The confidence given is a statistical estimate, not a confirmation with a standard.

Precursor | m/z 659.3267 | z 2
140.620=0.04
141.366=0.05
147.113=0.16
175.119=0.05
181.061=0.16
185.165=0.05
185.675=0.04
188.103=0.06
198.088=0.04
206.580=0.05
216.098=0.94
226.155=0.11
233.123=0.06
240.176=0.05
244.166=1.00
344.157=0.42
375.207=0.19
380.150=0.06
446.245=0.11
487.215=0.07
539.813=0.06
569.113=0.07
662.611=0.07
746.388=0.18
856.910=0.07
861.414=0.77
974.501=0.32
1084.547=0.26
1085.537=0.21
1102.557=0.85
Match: SQQLDSNVAMPK
ID confidence: secure
Modified residues: none
Theoretical neutral mass: 1316.6395 Da
Precursor error: -0.5 ppm
Intensity explained: 86%
Bonds covered: 8 of 11
What each peak is:
140.620=0.04 [n/a]
141.366=0.05 [n/a]
147.113=0.16 [y(1)]
175.119=0.05 [n/a]
181.061=0.16 [n/a]
185.165=0.05 [n/a]
185.675=0.04 [n/a]
188.103=0.06 [a(2)]
198.088=0.04 [b(2)-H2O]
206.580=0.05 [n/a]
216.098=0.94 [b(2)]
226.155=0.11 [y(2)-H2O]
233.123=0.06 [n/a]
240.176=0.05 [n/a]
244.166=1.00 [y(2)]
344.157=0.42 [b(3)]
375.207=0.19 [y(3)]
380.150=0.06 [n/a]
446.245=0.11 [y(4)]
487.215=0.07 [n/a]
539.813=0.06 [n/a]
569.113=0.07 [n/a]
662.611=0.07 [n/a]
746.388=0.18 [y(7)]
856.910=0.07 [n/a]
861.414=0.77 [y(8)]
974.501=0.32 [y(9)]
1084.547=0.26 [y(10)-H2O]
1085.537=0.21 [y(10)-NH3]
1102.557=0.85 [y(10)]

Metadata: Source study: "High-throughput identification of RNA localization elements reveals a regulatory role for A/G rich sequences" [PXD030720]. The sample analysed here came from Mus musculus. The study identifies RNA sequence elements in mouse 3′ UTRs that direct transcripts to neurites, using a massively parallel reporter assay in neuronal cell lines. Proteins binding the identified localization elements were found by pull-down with desthiobiotinylated RNA probes from lysates of differentiated CAD or N2a cells, followed by LC-MS/MS. Experimental condition: material: RNA pull-down eluate from differentiated neuronal cell lysate; extract: desthiobiotinylated RNA affinity purification. The proteins had been digested by trypsin. Analysis was carried out on Q Exactive HF. Peaks come from MaxQuant's processed lists, in which most multiply charged fragments are given as 1+.